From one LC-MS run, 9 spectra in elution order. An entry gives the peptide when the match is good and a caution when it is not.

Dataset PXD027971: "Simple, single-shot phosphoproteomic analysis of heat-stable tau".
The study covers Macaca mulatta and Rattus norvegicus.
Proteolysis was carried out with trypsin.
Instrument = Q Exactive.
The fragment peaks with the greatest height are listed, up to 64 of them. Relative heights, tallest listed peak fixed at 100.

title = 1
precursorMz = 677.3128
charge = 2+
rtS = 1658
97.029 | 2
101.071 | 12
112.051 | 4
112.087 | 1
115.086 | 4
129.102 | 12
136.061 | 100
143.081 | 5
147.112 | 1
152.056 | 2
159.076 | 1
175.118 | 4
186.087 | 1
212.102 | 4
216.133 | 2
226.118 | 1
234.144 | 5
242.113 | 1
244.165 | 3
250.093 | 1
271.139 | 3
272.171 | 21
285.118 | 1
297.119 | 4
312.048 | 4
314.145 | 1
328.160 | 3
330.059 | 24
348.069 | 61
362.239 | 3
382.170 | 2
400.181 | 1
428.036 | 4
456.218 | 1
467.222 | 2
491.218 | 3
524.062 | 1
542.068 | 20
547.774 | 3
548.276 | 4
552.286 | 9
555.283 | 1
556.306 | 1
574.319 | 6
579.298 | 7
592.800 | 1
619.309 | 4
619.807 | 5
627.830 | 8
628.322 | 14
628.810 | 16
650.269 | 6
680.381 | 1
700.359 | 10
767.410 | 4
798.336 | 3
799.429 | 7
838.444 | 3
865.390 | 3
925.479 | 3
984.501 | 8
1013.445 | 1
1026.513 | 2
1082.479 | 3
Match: AAQGQVGS[Phospho]PDKSK picked at isotope +1 - very strong
Intensity explained: 20%
Observed mass: 1352.611 Da (M+1 peak)
Peaks accounted for: 101.071 -> Q immonium, 115.086 -> a2, 129.102 -> y1-H2O, 143.081 -> b2, 147.112 -> y1, 216.133 -> y2-H2O, 234.144 -> y2, 271.139 -> b3, 328.160 -> b4, 362.239 -> y3, 456.218 -> b5, 555.283 -> b6, 556.306 -> y5-H2O, 574.319 -> y5, 700.359 -> y7-H3PO4, 798.336 -> y7, 799.429 -> y8-H3PO4, 984.501 -> y10-H3PO4, 1082.479 -> y10

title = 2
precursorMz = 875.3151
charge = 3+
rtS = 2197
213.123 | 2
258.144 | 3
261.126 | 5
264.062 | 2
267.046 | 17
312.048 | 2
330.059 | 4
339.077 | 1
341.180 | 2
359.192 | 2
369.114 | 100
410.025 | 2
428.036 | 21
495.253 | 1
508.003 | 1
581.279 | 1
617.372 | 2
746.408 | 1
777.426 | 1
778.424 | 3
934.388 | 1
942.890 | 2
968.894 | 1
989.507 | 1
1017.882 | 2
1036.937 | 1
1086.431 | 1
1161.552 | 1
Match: TGVTS[Phospho]TS[Phospho]DS[Phospho]EEEGDDQEGEKKR - very weak or TGVTST[Phospho]S[Phospho]DS[Phospho]EEEGDDQEGEKKR - very weak or TGVTS[Phospho]T[Phospho]S[Phospho]DSEEEGDDQEGEKKR - very weak or TGVTS[Phospho]T[Phospho]SDS[Phospho]EEEGDDQEGEKKR - very weak
The doubt is over which residue is modified.
Observed mass: 2622.923 Da
Peaks accounted for (first sequence): 258.144 -> b3, 341.180 -> b4-H2O, 359.192 -> b4, 495.253 -> y8²⁺, 581.279 -> y10²⁺, 617.372 -> y5, 746.408 -> y6, 989.507 -> y8, 1161.552 -> y10

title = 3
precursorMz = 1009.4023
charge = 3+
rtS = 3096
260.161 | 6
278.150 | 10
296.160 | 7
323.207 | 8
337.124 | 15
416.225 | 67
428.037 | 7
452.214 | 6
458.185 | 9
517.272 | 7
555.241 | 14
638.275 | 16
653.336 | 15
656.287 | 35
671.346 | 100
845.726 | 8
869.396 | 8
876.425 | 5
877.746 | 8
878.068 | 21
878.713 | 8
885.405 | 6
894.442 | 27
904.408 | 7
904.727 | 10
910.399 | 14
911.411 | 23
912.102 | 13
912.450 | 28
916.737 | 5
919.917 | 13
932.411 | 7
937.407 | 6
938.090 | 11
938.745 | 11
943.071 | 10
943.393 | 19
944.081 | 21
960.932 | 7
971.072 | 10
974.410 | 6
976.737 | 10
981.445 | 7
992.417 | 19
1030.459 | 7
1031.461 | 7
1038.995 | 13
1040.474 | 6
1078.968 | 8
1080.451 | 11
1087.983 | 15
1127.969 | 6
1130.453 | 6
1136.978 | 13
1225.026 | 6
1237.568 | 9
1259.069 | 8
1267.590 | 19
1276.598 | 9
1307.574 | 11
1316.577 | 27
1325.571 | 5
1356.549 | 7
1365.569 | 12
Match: TPPSSGEPPKSGDRS[Phospho]GYS[Phospho]SPGS[Phospho]PGTPGSR - very weak or TPPSSGEPPKSGDRSGY[Phospho]S[Phospho]SPGS[Phospho]PGTPGSR - very weak or TPPSSGEPPKSGDRS[Phospho]GY[Phospho]SSPGS[Phospho]PGTPGSR - very weak
The doubt is over which residue is modified.
Observed mass: 3025.185 Da
Peaks accounted for (first sequence): 278.150 -> b3-H2O, 296.160 -> b3, 323.207 -> int PPK, 416.225 -> y4, 452.214 -> b5-H2O, 458.185 -> int PSSGE, 517.272 -> y5, 555.241 -> int PPSSGE, 638.275 -> b7-H2O, 653.336 -> y7-H2O, 656.287 -> b7, 671.346 -> y7, 894.442 -> y10-H3PO4, 974.410 -> y10-H2O, 976.737 -> parent-H3PO4³⁺, 992.417 -> y10, 1136.978 -> y22-H3PO4²⁺, 1237.568 -> b13, 1365.569 -> y27-H3PO4²⁺

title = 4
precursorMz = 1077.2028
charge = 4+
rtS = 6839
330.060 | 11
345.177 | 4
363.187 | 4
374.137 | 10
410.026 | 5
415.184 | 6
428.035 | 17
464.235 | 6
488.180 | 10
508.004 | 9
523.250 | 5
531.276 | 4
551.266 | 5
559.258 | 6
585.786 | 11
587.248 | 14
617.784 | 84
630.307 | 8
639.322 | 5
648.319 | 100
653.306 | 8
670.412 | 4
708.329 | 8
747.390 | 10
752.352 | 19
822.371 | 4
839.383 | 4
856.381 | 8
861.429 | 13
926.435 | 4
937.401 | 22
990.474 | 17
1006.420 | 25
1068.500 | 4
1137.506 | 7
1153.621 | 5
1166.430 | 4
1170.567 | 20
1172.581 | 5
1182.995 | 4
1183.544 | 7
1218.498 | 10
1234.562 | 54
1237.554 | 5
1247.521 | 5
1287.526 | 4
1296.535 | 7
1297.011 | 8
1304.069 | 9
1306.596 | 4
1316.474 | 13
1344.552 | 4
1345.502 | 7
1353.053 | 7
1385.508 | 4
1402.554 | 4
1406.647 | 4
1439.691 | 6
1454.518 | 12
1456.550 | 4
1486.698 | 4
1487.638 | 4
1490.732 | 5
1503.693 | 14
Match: SVYSDRGGDS[Phospho]PDS[Phospho]S[Phospho]PEEQKSVIEIPTAPM[Oxidation]ENVPSTESK - weak or SVYSDRGGDS[Phospho]PDSS[Phospho]PEEQKS[Phospho]VIEIPTAPM[Oxidation]ENVPSTESK - weak or SVYSDRGGDS[Phospho]PDS[Phospho]SPEEQKS[Phospho]VIEIPTAPM[Oxidation]ENVPSTESK - very weak
The doubt is over which residue is modified.
Observed mass: 4304.782 Da
Peaks accounted for (first sequence): 345.177 -> y3-H2O, 363.187 -> y3, 374.137 -> int PM[Oxidation]E, 415.184 -> int PSTE, 464.235 -> y4, 488.180 -> int PM[Oxidation]EN, 551.266 -> y5, 585.786 -> y11-CH4SO²⁺, 587.248 -> int PM[Oxidation]ENV, 617.784 -> y11²⁺, 630.307 -> y6-H2O, 648.319 -> y6, 653.306 -> y12²⁺, 708.329 -> b6, 747.390 -> y7, 752.352 -> y14²⁺, 822.371 -> b8, 861.429 -> y8, 937.401 -> b9, 990.474 -> y9, 1006.420 -> b10-H3PO4, 1137.506 -> y10, 1170.567 -> y11-CH4SO, 1218.498 -> b12-H3PO4, 1234.562 -> y11, 1316.474 -> b12, 1345.502 -> b23²⁺, 1353.053 -> b24-H3PO4²⁺, 1385.508 -> b13-H3PO4, 1406.647 -> y13, 1439.691 -> y14-CH4SO, 1503.693 -> y14

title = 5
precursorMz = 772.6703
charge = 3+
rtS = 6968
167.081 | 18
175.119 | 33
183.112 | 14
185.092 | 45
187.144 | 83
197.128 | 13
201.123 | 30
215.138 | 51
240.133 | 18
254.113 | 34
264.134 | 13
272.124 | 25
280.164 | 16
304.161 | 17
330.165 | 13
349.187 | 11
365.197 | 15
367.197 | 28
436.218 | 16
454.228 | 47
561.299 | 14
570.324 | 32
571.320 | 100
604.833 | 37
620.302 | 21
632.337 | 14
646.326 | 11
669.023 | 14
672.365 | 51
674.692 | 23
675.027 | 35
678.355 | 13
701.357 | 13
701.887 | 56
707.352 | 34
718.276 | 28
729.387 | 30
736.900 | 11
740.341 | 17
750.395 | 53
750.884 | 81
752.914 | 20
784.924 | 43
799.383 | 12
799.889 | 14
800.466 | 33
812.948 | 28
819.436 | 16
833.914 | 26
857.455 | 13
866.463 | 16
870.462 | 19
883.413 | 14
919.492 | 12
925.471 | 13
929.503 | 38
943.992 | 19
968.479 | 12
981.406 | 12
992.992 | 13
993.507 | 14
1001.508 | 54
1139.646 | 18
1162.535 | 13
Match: SPSLS[Phospho]PS[Phospho]PPS[Phospho]PIEKTPLGER - weak or SPSLS[Phospho]PS[Phospho]PPS[Phospho]PLEKTPLGER - weak
Leucine and isoleucine cannot be told apart here.
Observed mass: 2314.989 Da
Peaks accounted for (first sequence): 167.081 -> b2-H2O, 175.119 -> y1, 183.112 -> int SL-H2O, 185.092 -> b2, 201.123 -> int SL, 254.113 -> b3-H2O, 272.124 -> b3, 304.161 -> y2, 367.197 -> b4-H2O, 454.228 -> b5-H3PO4, 570.324 -> y10²⁺, 571.320 -> y5, 604.833 -> y11-H3PO4²⁺, 672.365 -> y6, 701.887 -> y13-H3PO4²⁺, 718.276 -> b7-H3PO4, 800.466 -> y7, 833.914 -> y15-H3PO4²⁺, 929.503 -> y8, 1139.646 -> y10

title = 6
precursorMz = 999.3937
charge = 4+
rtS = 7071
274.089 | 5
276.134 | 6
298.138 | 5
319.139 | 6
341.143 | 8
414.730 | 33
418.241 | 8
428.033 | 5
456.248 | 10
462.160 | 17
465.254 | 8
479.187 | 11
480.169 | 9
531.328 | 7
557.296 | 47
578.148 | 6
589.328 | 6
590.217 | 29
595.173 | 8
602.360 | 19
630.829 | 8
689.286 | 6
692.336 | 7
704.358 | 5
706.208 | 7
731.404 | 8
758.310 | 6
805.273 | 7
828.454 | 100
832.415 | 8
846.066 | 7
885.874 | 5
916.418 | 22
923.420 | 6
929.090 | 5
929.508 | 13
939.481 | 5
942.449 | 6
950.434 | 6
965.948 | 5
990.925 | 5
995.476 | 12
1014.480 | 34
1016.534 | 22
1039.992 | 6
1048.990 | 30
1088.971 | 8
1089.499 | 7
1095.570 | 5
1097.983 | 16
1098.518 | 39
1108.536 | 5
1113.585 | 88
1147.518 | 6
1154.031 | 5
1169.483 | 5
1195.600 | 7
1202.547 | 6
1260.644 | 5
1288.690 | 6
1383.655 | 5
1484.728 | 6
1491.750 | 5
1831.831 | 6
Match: GFADS[Phospho]LEQTNHEKDSES[Phospho]S[Phospho]NDDTSFPSTPEAIKDR - very weak or GFADS[Phospho]LEQTNHEKDSESS[Phospho]NDDTS[Phospho]FPSTPEAIKDR - very weak or GFADS[Phospho]LEQTNHEKDSES[Phospho]SNDDTS[Phospho]FPSTPEAIKDR - very weak
The doubt is over which residue is modified.
Observed mass: 3993.546 Da
Peaks accounted for (first sequence): 276.134 -> b3, 298.138 -> int PEA, 414.730 -> y7²⁺, 418.241 -> y3, 456.248 -> y8-H2O²⁺, 465.254 -> y8²⁺, 531.328 -> y4, 557.296 -> y10²⁺, 602.360 -> y5, 630.829 -> y11²⁺, 731.404 -> y6, 828.454 -> y7, 885.874 -> b16-H3PO4²⁺, 929.508 -> y8, 1016.534 -> y9, 1095.570 -> y10-H2O, 1113.585 -> y10, 1260.644 -> y11

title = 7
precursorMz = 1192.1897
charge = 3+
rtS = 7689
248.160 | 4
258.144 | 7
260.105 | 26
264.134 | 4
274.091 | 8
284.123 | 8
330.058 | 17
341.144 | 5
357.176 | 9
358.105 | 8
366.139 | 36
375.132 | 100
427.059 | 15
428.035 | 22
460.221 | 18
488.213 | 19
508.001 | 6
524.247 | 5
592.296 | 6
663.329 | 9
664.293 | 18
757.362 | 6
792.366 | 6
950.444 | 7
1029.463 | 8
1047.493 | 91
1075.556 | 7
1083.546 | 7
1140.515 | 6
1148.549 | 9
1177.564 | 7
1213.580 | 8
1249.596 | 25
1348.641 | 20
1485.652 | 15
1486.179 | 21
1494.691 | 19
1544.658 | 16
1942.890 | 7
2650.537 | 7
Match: MQDLPEES[Phospho]SLEYRQEYFVTTPGTEASETQK picked at isotope +1 - weak or MQDLPEESS[Phospho]LEYRQEYFVTTPGTEASETQK picked at isotope +1 - weak
The doubt is over which residue is modified.
Observed mass: 3573.547 Da (M+1 peak)
Peaks accounted for (first sequence): 258.144 -> y2-NH3, 260.105 -> b2, 357.176 -> int QDL, 358.105 -> b3-NH3, 375.132 -> b3, 460.221 -> a4, 488.213 -> b4, 524.247 -> y10²⁺, 592.296 -> y5, 663.329 -> y6, 792.366 -> y7, 950.444 -> y9, 1047.493 -> y10, 1148.549 -> y11, 1249.596 -> y12, 1348.641 -> y13, 1486.179 -> b26-H3PO4²⁺, 1494.691 -> y26-H3PO4²⁺

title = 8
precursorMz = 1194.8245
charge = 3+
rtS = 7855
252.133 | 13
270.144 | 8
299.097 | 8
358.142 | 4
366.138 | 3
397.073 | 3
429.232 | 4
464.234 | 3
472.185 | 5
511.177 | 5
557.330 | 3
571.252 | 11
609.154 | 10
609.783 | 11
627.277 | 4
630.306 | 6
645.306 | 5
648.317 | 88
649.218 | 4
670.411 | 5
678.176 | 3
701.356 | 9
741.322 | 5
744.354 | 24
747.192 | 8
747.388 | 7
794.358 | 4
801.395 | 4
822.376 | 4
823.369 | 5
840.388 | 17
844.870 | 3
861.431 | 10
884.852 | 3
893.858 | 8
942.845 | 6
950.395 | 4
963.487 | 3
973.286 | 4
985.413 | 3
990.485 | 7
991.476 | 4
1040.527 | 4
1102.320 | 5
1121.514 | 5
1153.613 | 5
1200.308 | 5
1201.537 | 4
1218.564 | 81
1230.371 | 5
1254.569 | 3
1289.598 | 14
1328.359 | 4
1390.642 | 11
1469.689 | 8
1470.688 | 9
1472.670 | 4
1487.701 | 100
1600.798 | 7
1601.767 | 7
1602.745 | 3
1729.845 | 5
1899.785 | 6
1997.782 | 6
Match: GGDS[Phospho]PDS[Phospho]S[Phospho]PEEQKSVIEIPTAPMENVPSTESK - moderate or GGDS[Phospho]PDSS[Phospho]PEEQKS[Phospho]VIEIPTAPMENVPSTESK - very weak or GGDS[Phospho]PDS[Phospho]SPEEQKS[Phospho]VIEIPTAPMENVPSTESK - very weak
The doubt is over which residue is modified.
Observed mass: 3581.452 Da
Peaks accounted for (first sequence): 252.133 -> int PTA-H2O, 270.144 -> int PTA, 299.097 -> b4-H3PO4, 358.142 -> int PME, 397.073 -> b4, 429.232 -> int SVIE, 464.234 -> y4, 472.185 -> int PMEN, 511.177 -> b6-H3PO4, 571.252 -> int PMENV, 609.154 -> b6, 609.783 -> y11²⁺, 627.277 -> int PTAPME, 630.306 -> y6-H2O, 645.306 -> y12²⁺, 648.317 -> y6, 678.176 -> b7-H3PO4, 744.354 -> y14²⁺, 747.388 -> y7, 861.431 -> y8, 942.845 -> b17-H3PO4²⁺, 990.485 -> y9, 1121.514 -> y10, 1200.308 -> b11-H3PO4, 1201.537 -> y11-NH3, 1218.564 -> y11, 1289.598 -> y12, 1328.359 -> b12-H3PO4, 1390.642 -> y13, 1469.689 -> y14-H2O, 1470.688 -> y14-NH3, 1487.701 -> y14, 1600.798 -> y15, 1729.845 -> y16, 1997.782 -> b18-H3PO4

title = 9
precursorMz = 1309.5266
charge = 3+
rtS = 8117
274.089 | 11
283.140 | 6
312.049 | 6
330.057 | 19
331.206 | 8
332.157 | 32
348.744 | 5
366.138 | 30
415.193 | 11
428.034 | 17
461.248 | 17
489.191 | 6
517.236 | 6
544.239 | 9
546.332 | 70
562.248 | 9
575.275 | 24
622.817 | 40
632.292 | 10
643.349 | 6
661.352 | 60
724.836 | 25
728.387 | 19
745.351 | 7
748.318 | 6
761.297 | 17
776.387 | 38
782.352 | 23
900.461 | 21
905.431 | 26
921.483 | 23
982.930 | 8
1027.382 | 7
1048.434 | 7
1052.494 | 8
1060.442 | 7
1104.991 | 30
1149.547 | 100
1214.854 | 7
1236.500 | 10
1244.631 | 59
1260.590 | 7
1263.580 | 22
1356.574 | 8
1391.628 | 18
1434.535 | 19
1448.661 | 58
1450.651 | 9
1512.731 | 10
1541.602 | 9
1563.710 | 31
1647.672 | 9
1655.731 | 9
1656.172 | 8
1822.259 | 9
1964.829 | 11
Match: GQPYAT[Phospho]EWSDDESGNPFGGSEAN[Deamidated]GGANPFEDDSKGVR picked at isotope +1 - strong
Intensity explained: 59%
Observed mass: 3925.558 Da (M+1 peak)
Peaks accounted for: 283.140 -> b3, 331.206 -> y3, 332.157 -> int PYA, 489.191 -> int PFED, 517.236 -> b5, 546.332 -> y5, 575.275 -> y10²⁺, 632.292 -> y11²⁺, 643.349 -> y6-H2O, 661.352 -> y6, 724.836 -> y14²⁺, 776.387 -> y7, 782.352 -> y15²⁺, 905.431 -> y8, 982.930 -> y20²⁺, 1052.494 -> y9, 1104.991 -> y22²⁺, 1149.547 -> y10, 1263.580 -> y11, 1391.628 -> y13, 1448.661 -> y14, 1541.602 -> y30-NH3²⁺, 1563.710 -> y15, 1656.172 -> y32-H3PO4²⁺, 1964.829 -> y20